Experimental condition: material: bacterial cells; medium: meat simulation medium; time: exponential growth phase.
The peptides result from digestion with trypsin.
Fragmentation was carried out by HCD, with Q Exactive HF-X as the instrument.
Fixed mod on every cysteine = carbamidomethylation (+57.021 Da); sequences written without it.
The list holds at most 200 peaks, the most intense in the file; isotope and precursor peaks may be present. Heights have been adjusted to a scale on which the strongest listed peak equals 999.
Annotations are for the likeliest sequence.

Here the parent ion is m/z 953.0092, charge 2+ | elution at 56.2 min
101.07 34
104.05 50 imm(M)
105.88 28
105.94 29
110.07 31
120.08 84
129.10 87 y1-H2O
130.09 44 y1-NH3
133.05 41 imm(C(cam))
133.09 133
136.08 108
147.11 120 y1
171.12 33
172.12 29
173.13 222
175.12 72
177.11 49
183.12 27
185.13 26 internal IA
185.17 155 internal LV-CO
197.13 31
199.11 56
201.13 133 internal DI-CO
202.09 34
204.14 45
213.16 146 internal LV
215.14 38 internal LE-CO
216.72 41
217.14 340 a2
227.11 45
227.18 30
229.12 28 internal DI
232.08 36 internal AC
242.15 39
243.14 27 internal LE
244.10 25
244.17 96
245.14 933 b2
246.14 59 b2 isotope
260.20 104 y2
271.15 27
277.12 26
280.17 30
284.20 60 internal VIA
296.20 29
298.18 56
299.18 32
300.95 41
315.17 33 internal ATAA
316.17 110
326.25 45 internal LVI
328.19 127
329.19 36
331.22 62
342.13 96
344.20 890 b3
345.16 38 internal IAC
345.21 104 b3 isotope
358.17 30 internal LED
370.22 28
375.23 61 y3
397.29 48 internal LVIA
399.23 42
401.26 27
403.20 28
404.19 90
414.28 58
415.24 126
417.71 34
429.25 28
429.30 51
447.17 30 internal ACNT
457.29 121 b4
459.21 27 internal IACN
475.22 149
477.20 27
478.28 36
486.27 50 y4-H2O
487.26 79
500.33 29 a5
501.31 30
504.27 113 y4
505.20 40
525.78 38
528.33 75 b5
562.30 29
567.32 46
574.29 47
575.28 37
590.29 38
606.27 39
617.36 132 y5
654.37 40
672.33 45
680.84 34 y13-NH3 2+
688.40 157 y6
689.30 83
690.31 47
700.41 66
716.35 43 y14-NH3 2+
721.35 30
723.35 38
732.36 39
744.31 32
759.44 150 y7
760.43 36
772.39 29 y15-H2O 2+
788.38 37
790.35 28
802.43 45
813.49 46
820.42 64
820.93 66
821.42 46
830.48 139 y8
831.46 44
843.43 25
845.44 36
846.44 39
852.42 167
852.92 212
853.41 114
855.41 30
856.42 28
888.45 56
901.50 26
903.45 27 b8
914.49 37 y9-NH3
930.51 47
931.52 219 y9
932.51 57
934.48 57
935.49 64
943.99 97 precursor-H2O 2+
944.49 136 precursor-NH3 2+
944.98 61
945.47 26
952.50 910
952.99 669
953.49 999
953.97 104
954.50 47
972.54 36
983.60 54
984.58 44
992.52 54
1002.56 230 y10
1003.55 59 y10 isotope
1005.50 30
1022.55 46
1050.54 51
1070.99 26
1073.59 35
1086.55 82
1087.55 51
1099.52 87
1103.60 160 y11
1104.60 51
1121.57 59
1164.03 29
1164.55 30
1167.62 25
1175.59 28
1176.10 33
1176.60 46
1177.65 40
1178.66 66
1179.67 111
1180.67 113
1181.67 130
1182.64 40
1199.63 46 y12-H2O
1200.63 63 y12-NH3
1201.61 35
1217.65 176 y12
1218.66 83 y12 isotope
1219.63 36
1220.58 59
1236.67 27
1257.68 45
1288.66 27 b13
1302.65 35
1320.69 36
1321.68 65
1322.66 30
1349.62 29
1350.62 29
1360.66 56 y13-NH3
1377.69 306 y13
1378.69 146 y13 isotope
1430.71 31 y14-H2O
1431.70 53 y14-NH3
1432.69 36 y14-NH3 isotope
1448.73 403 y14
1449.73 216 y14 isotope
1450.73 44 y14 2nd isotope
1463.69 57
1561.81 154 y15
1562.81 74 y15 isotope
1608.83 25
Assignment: MLVIACNTATAAALEDIK (prob. 99%)
Modified residues: only the fixed ones; Calculated mass: 1903.9747 Da; Precursor mass error: +15.3 ppm; Measured neutral mass: 1904.004 Da